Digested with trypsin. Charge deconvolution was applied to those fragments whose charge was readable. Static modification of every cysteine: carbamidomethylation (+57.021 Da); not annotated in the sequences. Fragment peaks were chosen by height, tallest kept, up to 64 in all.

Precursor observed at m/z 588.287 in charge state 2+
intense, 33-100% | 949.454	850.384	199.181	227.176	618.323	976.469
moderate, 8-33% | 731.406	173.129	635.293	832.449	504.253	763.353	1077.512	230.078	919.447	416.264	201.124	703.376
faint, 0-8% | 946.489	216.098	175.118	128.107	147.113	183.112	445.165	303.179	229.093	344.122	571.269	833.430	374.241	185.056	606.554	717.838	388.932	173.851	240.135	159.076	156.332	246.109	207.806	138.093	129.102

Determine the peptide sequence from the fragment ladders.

The neutral mass of the precursor (m/z 588.287, 2+) is 1174.559 Da.

With water plus a proton (19.018) as the starting point, the y ladder from the C-terminus reads:
y1 175.118: +156.100 = R
y2 303.179: +128.061 = Q
y3 416.264: +113.085 = L/I
y5 618.323: +202.059 = maybe A + M, or D + S; order not shown
y6 731.406: +113.083 = L/I
y7 832.449: +101.043 = T
y8 946.489: +114.040 = N
Spacing between the final y ion and MH+: 229.08 = maybe D + N; order not shown

We read the b series from the N-terminus, starting from a proton (1.007):
b2 230.078: +229.071 = maybe D + N; order not shown
b3 344.122: +114.044 = N
b4 445.165: +101.043 = T

Result: [229.071 Da]NTL[202.059 Da]LQR, incomplete where a mass is shown. L stands for leucine or isoleucine, which have the same mass.

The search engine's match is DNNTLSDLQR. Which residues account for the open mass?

Gap 229.071 -> DN (229.070)
Gap 202.059 -> SD (202.059)
Calculated mass 1174.558 Da; observed 1174.559 Da.

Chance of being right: 99%
Labelled peaks: 618.32 [y5], 731.41 [y6], 832.45 [y7], 230.08 [b2], 416.26 [y3], 946.49 [y8], 175.12 [y1], 445.17 [b4], 303.18 [y2], 344.12 [b3]